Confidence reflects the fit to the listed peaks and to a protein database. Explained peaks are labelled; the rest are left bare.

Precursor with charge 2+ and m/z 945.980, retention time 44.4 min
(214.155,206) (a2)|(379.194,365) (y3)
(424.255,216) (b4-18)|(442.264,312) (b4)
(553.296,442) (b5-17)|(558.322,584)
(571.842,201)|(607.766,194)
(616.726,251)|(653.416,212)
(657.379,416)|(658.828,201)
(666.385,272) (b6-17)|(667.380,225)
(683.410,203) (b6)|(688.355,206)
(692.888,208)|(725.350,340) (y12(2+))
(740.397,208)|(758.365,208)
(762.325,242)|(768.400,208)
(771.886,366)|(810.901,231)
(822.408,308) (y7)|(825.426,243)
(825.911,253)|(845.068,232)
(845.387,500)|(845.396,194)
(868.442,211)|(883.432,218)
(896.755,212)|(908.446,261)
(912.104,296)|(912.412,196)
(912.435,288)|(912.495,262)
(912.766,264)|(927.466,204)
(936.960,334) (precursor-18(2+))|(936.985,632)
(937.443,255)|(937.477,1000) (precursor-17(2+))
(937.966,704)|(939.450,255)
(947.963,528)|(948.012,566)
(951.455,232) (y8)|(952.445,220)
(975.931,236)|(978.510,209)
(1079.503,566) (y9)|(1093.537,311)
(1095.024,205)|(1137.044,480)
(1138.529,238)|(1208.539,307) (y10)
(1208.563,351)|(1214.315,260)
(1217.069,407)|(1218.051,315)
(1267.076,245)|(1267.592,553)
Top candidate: QIVTQIEQENLSEMTK (90%)
Modified residues: none
Matched intensity: 25%
From protein: GTP-binding protein (NEF87_002556, A0ABY6HRY1)
Position in protein: 35-50
Protein's organism: Candidatus Lokiarchaeum
Stretches of unproven order: Q1-T4, Q5-I6, N10-E13, M14-K16

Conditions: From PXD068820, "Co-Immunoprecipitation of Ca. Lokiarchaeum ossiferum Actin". Source organism: Candidatus Lokiarchaeum ossiferum. Experimental condition: material: formaldehyde-crosslinked cell lysate; treatment: IgG beads (control); extract: immunoprecipitation, on-bead digest. The digesting enzyme was trypsin. The experiment used timsTOF HT as its mass spectrometer.